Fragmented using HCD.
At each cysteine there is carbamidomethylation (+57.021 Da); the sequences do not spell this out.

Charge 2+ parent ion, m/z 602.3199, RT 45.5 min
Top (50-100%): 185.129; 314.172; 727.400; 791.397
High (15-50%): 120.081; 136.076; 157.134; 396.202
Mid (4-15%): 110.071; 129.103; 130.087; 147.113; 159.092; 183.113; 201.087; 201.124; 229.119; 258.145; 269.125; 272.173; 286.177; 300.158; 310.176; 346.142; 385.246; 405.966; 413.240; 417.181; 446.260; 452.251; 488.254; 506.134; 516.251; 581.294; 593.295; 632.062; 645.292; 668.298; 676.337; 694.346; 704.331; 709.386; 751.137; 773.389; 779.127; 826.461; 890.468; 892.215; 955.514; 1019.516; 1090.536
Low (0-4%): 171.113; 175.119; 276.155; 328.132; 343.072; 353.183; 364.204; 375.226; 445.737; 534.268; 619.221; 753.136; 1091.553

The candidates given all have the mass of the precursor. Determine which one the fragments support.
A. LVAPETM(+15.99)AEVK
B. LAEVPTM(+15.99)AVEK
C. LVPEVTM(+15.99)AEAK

Choose B, LAEVPTM(+15.99)AVEK.

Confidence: very strong
Explained peaks:
129.103 y1-H2O
130.087 y1-NH3
147.113 y1
157.134 a2
171.113 AV internal
185.129 b2
201.087 AE internal
201.124 EV-CO internal
229.119 EV internal
258.145 y2-H2O
276.155 y2
286.177 a3
300.158 AEV internal
314.172 b3
328.132 PTM(+15.99)-H2O internal
346.142 PTM(+15.99) internal
364.204 y7-CH4SO²⁺
375.226 y3
385.246 a4
396.202 y7²⁺
413.240 b4
417.181 PTM(+15.99)A internal
445.737 y8²⁺
446.260 y4
516.251 PTM(+15.99)AV internal
593.295 y5
645.292 PTM(+15.99)AVE internal
676.337 y6-H2O
694.346 y6
727.400 y7-CH4SO
773.389 y7-H2O
791.397 y7
890.468 y8
955.514 y9-CH4SO
1019.516 y9